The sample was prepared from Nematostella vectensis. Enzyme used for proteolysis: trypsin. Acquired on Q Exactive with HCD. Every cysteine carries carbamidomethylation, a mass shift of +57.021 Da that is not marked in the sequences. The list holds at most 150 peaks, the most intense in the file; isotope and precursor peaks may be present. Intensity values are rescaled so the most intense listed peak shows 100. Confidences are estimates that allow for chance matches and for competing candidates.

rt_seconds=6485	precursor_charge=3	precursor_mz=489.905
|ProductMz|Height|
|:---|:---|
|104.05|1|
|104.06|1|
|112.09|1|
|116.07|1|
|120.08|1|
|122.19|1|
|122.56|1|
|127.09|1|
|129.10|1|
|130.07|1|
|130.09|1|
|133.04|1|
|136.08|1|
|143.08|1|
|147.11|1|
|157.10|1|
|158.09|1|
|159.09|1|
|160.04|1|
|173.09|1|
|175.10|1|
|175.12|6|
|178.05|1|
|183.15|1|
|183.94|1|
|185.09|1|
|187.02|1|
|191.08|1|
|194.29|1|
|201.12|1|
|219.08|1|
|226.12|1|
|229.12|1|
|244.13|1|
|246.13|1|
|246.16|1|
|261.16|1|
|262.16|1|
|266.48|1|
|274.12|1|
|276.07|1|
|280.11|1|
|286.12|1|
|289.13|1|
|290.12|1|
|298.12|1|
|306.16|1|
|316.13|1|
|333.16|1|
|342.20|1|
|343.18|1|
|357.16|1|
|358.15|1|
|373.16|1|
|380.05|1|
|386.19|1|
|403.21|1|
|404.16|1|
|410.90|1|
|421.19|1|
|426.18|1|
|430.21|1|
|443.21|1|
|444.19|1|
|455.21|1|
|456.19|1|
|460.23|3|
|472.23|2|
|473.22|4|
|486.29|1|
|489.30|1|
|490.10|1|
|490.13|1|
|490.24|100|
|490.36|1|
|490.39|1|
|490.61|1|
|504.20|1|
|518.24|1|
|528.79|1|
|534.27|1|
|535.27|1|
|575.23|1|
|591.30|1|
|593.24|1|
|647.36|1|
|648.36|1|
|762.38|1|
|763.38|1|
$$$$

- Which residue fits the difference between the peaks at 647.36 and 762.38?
  A difference of 115.02 is observed; it matches aspartate (D), residue mass 115.03.

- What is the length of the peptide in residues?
  Residues: 13.

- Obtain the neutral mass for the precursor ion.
  The neutral mass is 1466.693 Da, from (m/z − 1.00728) × 3.

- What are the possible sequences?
  SMAMTAIDLLCNK
P(correct): 0.99

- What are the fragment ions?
  - y1, 147.11
- y2, 261.16
- y3, 421.19
- y4, 534.27
- y5, 647.36
- y6, 762.38
- b2, 219.08
- b3, 290.12
- b6, 593.24
- y1-H2O, 129.10
- y1-NH3, 130.09
- y2-NH3, 244.13
- y3-NH3, 404.16
- b5-H2O, 504.20
- b6-H2O, 575.23
- a2, 191.08
- M immonium, 104.05
- C(cam) immonium, 133.04
- y2 M+1, 262.16
- y4 M+1, 535.27
- y5 M+1, 648.36
- y6 M+1, 763.38